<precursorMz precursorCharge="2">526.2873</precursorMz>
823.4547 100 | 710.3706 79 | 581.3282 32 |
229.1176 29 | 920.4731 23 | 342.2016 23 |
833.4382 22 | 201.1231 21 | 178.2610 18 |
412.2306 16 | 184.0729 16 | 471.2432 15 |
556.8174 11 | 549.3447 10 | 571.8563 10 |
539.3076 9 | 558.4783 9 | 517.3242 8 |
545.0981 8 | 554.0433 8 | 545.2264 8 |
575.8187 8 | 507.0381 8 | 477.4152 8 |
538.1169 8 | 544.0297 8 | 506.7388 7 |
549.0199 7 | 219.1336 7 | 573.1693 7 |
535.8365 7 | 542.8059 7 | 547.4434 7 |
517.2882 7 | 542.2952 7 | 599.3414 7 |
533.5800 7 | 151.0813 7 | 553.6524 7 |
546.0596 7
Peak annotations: 219.1336 (y2) | 581.3282 (y5) | 710.3706 (y6) | 823.4547 (y7) | 412.2306 (y7 2+) | 229.1176 (b2) | 342.2016 (b3) | 471.2432 (b4) | 599.3414 (b5) | 833.4382 (b7) | 920.4731 (b8) | 201.1231 (a2)
Peptide: DLLEKSFSL - 0.99
Modifications: none
Chemical formula: C48H78N10O16
Calculated mass: 1050.5597 Da
Error: +0.3 ppm
Matched intensity: 61%
Cleavages seen: 6 of 8
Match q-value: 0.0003
Organism: Homo sapiens
Observed mass: 1050.560 Da
Order not shown by the fragments: D1-L2, S6-F7

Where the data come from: The sample is from Homo sapiens. Immunopeptidomics atlas of medulloblastoma: HLA class I and class II peptides were immunoprecipitated from tumors of patients and sequenced by LC-MS/MS to find tumor-associated antigens, compared against a benign immunopeptidome database and integrated with transcriptomic and epigenetic data. Each tumor gives HLA class I and, for some, class II eluates, often with repeated injections. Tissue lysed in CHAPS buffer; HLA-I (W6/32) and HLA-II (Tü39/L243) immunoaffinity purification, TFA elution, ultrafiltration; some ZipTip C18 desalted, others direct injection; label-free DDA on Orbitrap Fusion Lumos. The experiment did not involve protease digestion of the sample. Which instrument and fragmentation? Orbitrap Fusion Lumos and CID.